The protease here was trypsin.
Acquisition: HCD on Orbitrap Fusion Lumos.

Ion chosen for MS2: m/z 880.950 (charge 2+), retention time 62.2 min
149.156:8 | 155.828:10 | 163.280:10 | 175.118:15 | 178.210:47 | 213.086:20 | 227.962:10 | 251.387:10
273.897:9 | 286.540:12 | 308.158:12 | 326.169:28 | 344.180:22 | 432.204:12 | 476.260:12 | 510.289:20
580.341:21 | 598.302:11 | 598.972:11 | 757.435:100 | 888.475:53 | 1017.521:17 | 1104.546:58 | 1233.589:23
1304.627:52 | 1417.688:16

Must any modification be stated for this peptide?
No, none to report.

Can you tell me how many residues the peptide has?
Number of residues: 16.

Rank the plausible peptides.
ETIIAESEMPALMGLR - confident, 99%

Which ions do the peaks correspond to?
{"y7": 757.44, "y10": 1104.55, "y8": 888.48, "y12": 1304.63, "b3-H2O": 326.17, "y11": 1233.59, "b3": 344.18, "b5-H2O": 510.29, "b2-H2O": 213.09, "y9": 1017.52, "y1": 175.12, "y4": 476.26}

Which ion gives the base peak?
The ion y7 accounts for m/z 757.435: the last 7 residues (PALMGLR), charge 1+.

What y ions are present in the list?
y1, y4, y7, y8, y9, y10, y11 and y12.

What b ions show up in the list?
b3.